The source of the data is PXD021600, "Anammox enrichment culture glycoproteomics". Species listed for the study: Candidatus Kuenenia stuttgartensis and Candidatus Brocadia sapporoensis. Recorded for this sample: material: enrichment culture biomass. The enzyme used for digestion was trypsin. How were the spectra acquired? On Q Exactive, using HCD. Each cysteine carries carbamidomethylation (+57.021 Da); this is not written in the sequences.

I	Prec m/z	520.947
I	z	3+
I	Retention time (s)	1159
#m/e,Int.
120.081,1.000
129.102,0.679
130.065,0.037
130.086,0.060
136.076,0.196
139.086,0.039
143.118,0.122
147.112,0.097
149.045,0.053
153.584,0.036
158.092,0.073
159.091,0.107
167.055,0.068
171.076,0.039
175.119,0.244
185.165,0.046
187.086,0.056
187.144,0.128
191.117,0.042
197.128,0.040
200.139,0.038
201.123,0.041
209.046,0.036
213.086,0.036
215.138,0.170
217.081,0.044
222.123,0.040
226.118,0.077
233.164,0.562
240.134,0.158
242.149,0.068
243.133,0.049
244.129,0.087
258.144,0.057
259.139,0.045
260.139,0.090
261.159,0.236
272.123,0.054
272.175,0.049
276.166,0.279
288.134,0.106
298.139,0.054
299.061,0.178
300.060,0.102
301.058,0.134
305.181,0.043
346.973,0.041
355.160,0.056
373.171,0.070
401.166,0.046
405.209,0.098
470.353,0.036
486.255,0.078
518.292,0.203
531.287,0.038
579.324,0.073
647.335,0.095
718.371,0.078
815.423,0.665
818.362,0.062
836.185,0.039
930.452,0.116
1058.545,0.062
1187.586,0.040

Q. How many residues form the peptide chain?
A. It contains 13 residues.

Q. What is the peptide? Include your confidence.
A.
  LFLEKDPAELETR (99%)

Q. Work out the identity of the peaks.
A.
120.081	immonium F
158.092	y1-NH3
175.119	y1
213.086	int DP
215.138	int LE-CO
233.164	a2
240.134	int EK-H2O
243.133	int LE
244.129	int KD
258.144	int EK
259.139	y2-NH3
261.159	b2
276.166	y2
298.139	int PAE
355.160	int EKD-H2O
373.171	int EKD
405.209	y3
486.255	int LEKD
518.292	y4
647.335	y5
718.371	y6
815.423	y7
930.452	y8
1058.545	y9
1187.586	y10